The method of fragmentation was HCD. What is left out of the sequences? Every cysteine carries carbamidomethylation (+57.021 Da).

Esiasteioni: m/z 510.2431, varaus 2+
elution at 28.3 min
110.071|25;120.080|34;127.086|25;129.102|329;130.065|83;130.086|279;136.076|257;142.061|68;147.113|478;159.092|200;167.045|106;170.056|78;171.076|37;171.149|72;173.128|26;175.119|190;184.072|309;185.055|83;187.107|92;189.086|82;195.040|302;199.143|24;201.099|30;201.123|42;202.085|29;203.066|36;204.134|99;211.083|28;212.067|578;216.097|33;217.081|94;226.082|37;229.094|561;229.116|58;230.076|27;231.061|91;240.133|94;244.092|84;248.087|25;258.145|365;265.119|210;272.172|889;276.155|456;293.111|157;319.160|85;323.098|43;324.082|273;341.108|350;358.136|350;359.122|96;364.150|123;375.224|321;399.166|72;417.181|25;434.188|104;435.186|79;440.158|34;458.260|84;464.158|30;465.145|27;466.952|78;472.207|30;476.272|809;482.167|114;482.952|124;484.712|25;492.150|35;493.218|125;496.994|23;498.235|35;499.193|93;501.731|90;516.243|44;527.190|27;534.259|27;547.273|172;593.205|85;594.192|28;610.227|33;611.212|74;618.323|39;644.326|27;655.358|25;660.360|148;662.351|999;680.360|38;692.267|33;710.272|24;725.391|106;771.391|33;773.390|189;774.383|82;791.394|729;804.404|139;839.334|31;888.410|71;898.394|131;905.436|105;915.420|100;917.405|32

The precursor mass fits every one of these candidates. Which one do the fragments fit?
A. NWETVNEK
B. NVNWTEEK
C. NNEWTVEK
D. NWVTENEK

C (NNEWTVEK). Ion types: b and y; matched: 3 for A, 3 for B, 9 for C and 3 for D.

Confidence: 0.99
Identified fragments:
147.11: y1
276.16: y2
375.22: y3
476.27: y4
662.35: y5
791.39: y6
905.44: y7
229.09: b2
358.14: b3
129.10: y1-H2O
130.09: y1-NH3
258.15: y2-H2O
458.26: y4-H2O
773.39: y6-H2O
888.41: y7-NH3
211.08: b2-H2O
212.07: b2-NH3
341.11: b3-NH3
527.19: b4-NH3
201.10: a2
501.73: precursor-NH3++
173.13: int TV-CO
201.12: int TV
216.10: int NE-CO
226.08: int NE-H2O
229.12: int VE
244.09: int NE
516.24: int EWTV
159.09: W immonium